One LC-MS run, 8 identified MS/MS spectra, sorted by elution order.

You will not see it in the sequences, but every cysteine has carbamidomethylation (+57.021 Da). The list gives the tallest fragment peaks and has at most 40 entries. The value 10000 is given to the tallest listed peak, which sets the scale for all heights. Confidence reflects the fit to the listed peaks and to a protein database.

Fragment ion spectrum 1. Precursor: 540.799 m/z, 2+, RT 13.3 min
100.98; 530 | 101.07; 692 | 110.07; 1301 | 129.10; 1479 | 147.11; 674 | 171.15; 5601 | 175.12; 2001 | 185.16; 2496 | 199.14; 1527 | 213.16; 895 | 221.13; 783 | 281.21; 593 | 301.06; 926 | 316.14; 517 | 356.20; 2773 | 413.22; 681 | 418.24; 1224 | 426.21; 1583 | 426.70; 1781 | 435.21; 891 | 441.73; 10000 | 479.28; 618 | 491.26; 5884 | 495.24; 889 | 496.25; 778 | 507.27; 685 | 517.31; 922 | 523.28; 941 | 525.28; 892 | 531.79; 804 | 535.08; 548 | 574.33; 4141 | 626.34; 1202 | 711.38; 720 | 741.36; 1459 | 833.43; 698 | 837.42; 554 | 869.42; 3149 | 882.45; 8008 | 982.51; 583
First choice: VVGGGHGVAATR [secure, 99%]
Chemical formula: C45H77N17O14 | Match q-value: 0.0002
What each peak is: y10++ = 441.73, y10 = 882.45, y11++ = 491.26, a2 = 171.15, y6 = 574.33, y7++ = 356.20, y1 = 175.12, b2 = 199.14, imm. H = 110.07, y4 = 418.24, y5 = 517.31, prec-H2O++ = 531.79, y7 = 711.38, b6 = 507.27, y9++ = 413.22

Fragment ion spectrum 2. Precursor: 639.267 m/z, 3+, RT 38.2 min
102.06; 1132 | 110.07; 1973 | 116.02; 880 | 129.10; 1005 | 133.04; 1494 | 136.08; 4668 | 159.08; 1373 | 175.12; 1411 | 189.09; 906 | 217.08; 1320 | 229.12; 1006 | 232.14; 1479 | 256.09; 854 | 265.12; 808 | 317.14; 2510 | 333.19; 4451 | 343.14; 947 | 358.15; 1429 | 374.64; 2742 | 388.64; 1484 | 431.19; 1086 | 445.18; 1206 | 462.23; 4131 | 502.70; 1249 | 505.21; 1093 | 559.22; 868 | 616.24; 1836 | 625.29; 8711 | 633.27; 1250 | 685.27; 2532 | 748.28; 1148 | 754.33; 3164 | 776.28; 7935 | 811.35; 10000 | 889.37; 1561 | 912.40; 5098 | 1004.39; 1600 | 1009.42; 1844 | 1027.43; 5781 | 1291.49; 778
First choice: YGHSGGGCIDTGEYETGR [secure, 99%]
Chemical formula: C78H114N24O31S | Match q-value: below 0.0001
What each peak is: y7 = 811.35, y5 = 625.29, b8 = 776.28, y9 = 1027.43, y8 = 912.40, imm. Y = 136.08, y3 = 333.19, y4 = 462.23, y6 = 754.33, imm. H = 110.07, y9-H2O = 1009.42, b7 = 616.24, b10 = 1004.39, b9 = 889.37, imm. C(cam) = 133.04, b8++ = 388.64, y2 = 232.14, b3 = 358.15, y1 = 175.12, int. TG = 159.08, int. DT = 217.08, b10++ = 502.70, b4 = 445.18, a8 = 748.28, imm. E = 102.06, y9-H2O++ = 505.21, int. ID = 229.12, int. DT-CO = 189.09, b6 = 559.22, b13 = 1291.49

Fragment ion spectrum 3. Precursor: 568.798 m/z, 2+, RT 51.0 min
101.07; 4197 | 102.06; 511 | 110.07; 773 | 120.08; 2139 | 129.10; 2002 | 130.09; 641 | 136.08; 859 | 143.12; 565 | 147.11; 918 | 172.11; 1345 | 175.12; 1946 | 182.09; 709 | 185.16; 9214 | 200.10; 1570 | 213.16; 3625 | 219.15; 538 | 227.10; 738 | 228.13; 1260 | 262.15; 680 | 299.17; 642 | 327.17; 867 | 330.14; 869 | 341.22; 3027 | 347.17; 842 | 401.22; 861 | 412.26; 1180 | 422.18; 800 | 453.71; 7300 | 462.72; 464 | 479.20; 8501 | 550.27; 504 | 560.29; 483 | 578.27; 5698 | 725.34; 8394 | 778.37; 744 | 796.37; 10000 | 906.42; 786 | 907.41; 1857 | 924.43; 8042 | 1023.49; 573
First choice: LVQAFVGCSR [secure, 99%]
Chemical formula: C49H81N15O14S | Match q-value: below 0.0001 | Species: Marchantia polymorpha
What each peak is: y7 = 796.37, a2 = 185.16, y4 = 479.20, y6 = 725.34, y8 = 924.43, y8-H2O++ = 453.71, y5 = 578.27, imm. Q = 101.07, b2 = 213.16, b3 = 341.22, imm. F = 120.08, y1 = 175.12, y8-NH3 = 907.41, int. QA = 200.10, int. QA-CO = 172.11, int. VQ = 228.13, b4 = 412.26, int. QAF = 347.17, y3 = 422.18, y8-H2O = 906.42, y7-H2O = 778.37, y2 = 262.15, int. VQA = 299.17, y9 = 1023.49, y8++ = 462.72

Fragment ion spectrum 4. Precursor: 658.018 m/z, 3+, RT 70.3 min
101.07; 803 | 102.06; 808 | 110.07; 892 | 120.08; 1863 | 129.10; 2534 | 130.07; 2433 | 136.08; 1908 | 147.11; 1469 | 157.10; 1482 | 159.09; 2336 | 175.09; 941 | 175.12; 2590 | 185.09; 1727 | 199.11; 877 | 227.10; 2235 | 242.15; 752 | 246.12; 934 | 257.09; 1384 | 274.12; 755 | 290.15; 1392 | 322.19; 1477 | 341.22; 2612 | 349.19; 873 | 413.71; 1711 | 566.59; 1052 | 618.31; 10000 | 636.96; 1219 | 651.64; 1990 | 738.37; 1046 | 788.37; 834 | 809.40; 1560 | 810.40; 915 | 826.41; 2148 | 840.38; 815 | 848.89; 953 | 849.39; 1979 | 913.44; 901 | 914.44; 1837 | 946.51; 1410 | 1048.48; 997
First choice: SPVLQHVGGALSPEMQPPK [probable, 90%]
Chemical formula: C87H142N24O26S | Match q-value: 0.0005
What each peak is: y3 = 341.22, y1-H2O = 129.10, y7 = 826.41, b2 = 185.09, y7++ = 413.71, a2 = 157.10, y1 = 147.11, b10 = 946.51, y8 = 913.44, imm. H = 110.07, imm. E = 102.06, imm. Q = 101.07, int. GAL = 242.15

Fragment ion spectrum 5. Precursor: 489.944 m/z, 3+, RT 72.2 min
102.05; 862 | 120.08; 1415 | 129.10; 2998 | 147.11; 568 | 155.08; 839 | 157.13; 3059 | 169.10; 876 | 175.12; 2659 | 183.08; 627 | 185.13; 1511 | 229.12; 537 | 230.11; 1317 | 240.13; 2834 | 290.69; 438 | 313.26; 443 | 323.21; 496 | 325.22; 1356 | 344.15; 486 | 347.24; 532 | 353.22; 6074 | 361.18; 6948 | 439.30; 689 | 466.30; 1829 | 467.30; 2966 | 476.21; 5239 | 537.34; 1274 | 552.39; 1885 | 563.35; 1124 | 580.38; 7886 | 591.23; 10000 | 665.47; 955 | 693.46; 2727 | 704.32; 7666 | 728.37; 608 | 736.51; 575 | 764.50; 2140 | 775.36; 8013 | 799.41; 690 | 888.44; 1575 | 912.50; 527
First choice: KVPAALLALDDGER [secure, 99%]
Chemical formula: C64H110N18O21 | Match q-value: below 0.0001 | Species: Marchantia polymorpha
What each peak is: y5 = 591.23, y7 = 775.36, b6 = 580.38, y6 = 704.32, y3 = 361.18, int. PAAL = 353.22, y4 = 476.21, int. AL-CO = 157.13, b5 = 467.30, int. PAA = 240.13, b7 = 693.46, y1 = 175.12, b8 = 764.50, a6 = 552.39, int. PAALL = 466.30, y8 = 888.44, int. AL = 185.13, b3 = 325.22, int. PAALLA = 537.34, b6-NH3 = 563.35, a7 = 665.47, int. PA = 169.10, imm. E = 102.05, a5 = 439.30, a8 = 736.51, int. LD = 229.12, b7++ = 347.24, y3-NH3 = 344.15, b6++ = 290.69

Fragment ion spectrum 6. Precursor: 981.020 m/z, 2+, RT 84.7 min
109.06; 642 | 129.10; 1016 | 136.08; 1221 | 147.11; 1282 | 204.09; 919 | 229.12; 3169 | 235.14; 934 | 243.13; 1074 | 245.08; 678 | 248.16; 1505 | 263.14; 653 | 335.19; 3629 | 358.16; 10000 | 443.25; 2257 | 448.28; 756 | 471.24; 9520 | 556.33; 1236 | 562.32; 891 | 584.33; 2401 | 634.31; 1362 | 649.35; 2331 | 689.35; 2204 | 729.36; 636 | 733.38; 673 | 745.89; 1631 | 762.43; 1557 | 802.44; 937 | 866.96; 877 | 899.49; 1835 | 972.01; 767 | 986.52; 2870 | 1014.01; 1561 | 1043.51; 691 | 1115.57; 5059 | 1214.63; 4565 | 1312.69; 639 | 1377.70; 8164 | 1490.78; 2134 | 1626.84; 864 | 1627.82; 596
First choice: LDELIYVESHLSNISTK [secure, 99%]
Chemical formula: C87H141N21O30 | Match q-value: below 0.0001 | Species: Marchantia polymorpha
What each peak is: b3 = 358.16, b4 = 471.24, y12 = 1377.70, y10 = 1115.57, y11 = 1214.63, y3 = 335.19, b2 = 229.12, y9 = 986.52, b5 = 584.33, y6 = 649.35, a4 = 443.25, y12++ = 689.35, y13 = 1490.78, y8 = 899.49, y13++ = 745.89, y7 = 762.43, y2 = 248.16, y1 = 147.11, a5 = 556.33, imm. Y = 136.08, int. EL = 243.13, y1-H2O = 129.10, y14++ = 802.44, int. YV-CO = 235.14, y5 = 562.32, y15++ = 866.96, b14 = 1626.84, prec-H2O++ = 972.01, y4 = 448.28, int. DE = 245.08, int. YV = 263.14

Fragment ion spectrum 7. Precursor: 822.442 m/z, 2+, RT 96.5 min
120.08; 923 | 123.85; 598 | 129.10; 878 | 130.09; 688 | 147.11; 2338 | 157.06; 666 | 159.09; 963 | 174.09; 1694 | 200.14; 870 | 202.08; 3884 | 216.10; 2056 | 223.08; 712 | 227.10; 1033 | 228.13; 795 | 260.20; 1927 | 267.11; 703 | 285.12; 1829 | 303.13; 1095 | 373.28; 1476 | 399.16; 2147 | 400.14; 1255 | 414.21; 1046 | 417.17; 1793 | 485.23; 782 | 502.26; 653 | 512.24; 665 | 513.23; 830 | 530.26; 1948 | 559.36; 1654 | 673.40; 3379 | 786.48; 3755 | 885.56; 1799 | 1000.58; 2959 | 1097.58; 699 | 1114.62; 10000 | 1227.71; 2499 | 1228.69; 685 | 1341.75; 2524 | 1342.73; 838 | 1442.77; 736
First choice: NSTNINDVINWLIK [secure, 99%]
Chemical formula: C73H118N20O23 | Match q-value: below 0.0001 | Species: Marchantia polymorpha
What each peak is: y9 = 1114.62, b2 = 202.08, y6 = 786.48, y5 = 673.40, y8 = 1000.58, y11 = 1341.75, y10 = 1227.71, y1 = 147.11, b4-H2O = 399.16, int. TN = 216.10, b5 = 530.26, y2 = 260.20, b3-H2O = 285.12, y7 = 885.56, b4 = 417.17, a2 = 174.09, y4 = 559.36, y3 = 373.28, b4-NH3 = 400.14, b3 = 303.13, int. INW = 414.21, imm. W = 159.09, y1-H2O = 129.10, int. NI-CO = 200.14, b5-NH3 = 513.23, int. NI = 228.13, y1-NH3 = 130.09, a5 = 502.26

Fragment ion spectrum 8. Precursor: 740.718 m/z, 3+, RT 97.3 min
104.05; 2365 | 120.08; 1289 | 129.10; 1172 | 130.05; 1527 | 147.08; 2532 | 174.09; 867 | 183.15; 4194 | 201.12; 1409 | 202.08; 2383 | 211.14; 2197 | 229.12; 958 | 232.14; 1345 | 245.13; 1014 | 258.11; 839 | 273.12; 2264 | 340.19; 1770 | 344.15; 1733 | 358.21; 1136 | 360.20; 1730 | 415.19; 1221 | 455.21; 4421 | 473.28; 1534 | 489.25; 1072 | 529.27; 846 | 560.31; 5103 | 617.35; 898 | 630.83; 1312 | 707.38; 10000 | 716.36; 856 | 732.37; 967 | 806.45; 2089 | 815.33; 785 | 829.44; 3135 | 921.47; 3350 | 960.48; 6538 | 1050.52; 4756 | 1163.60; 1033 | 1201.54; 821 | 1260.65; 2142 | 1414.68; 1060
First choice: DLDKPFLMPIEDVFSIQGR [secure, 99%]
Chemical formula: C101H158N24O30S | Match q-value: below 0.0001
What each peak is: y6 = 707.38, b8 = 960.48, y5 = 560.31, y9 = 1050.52, b4-NH3 = 455.21, int. PI-CO = 183.15, y8 = 921.47, b7 = 829.44, imm. M = 104.05, int. PI = 211.14, y11 = 1260.65, y7 = 806.45, int. PIE = 340.19, y3 = 360.20, y4 = 473.28, a2 = 201.12, y2 = 232.14, y11++ = 630.83, imm. F = 120.08, int. PFL = 358.21, int. PFLM = 489.25, b12 = 1414.68, y10 = 1163.60, int. PF = 245.13, b2 = 229.12, b6 = 716.36, b9++ = 529.27

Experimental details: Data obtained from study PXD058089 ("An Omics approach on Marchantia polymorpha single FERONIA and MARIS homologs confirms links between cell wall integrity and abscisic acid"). The biological source of the sample is Marchantia polymorpha. Proteolytic enzyme: trypsin. These are HCD spectra acquired on Q Exactive Plus.